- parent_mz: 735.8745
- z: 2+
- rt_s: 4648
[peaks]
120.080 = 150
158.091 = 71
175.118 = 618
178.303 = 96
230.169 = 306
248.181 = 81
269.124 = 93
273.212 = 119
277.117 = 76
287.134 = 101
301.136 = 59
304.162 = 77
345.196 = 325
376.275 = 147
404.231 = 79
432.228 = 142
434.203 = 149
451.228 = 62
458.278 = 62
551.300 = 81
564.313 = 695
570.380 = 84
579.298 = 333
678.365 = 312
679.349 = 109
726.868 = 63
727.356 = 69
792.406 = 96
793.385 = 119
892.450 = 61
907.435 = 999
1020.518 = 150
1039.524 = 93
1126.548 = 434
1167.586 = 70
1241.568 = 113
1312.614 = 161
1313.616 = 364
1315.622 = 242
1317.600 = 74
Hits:
  (tmt)-MSMRGDIFER: 99%
Modified residues: a TMT 6/10/11-plex tag on the N-terminus
Chemical formula: C59[13C]4H104N17[15N]O18S2
Calculated mass: 1469.7322 Da
Error: +1.5 ppm
Share of listed intensity explained: 51%
Bonds covered: 5 of 9
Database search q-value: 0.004
Species: Homo sapiens
Cleavage: one end was not made by the enzyme
Fragment matches: immonium F = 120.080, y1-NH3 = 158.091, y1 = 175.118, intact tag = 230.169, int FE = 277.117, y2-NH3 = 287.134, y2 = 304.162, y3-NH3 = 434.203, y3 = 451.228, y4 = 564.313, y5 = 679.349, parent-H2O++ = 726.868, parent-NH3++ = 727.356, b5 = 792.406, b6 = 907.435, b7 = 1020.518, b8 = 1167.586

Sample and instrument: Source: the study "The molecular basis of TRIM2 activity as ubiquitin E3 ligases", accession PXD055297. The study covers Homo sapiens and Mus musculus. Sample conditions: method: TMT isobaric labelling, high pH reversed-phase fractionation, nanoLC-MS/MS DDA; fraction: fraction 10. The digesting enzyme was trypsin. Tandem mass spectra were obtained by HCD.